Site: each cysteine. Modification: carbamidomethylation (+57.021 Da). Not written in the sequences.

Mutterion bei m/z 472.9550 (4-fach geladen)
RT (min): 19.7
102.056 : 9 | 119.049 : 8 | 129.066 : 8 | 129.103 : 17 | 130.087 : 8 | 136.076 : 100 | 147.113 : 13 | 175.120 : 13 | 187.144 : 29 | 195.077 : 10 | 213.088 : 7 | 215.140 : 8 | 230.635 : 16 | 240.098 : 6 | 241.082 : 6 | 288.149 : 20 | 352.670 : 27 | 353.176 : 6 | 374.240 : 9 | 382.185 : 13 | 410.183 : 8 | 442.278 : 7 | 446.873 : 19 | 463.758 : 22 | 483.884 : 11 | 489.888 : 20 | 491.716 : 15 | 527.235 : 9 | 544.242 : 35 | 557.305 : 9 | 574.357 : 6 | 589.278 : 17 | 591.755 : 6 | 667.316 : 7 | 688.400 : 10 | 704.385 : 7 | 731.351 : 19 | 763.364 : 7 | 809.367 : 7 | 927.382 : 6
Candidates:
1. EEYEREAYDEDRER (99%)
Molecular formula: C77H113N23O33 | Monoisotopic mass: 1887.7871 Da | Backbone bonds with an ion: 11 of 13 | Neutral mass: 1887.791 Da
Fragment annotation: 136.08 is imm(Y), 544.24 is y12^3+, 352.67 is y5^2+, 489.89 is y11^3+, 288.15 is y4^2+, 446.87 is y10^3+, 230.64 is y3^2+, 491.72 is y7^2+, 175.12 is y1, 102.06 is a1, 527.24 is y8^2+, 410.18 is y6^2+, 241.08 is b2-18, 591.76 is y9^2+

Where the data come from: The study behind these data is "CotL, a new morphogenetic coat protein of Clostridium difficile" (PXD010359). The sample derives from Clostridioides difficile 630. Recorded for this sample: strain: 630; material: spores; extract: total spore proteins, urea 8 M. Protease used: trypsin. Spectra were acquired by HCD fragmentation; the instrument was Q Exactive HF.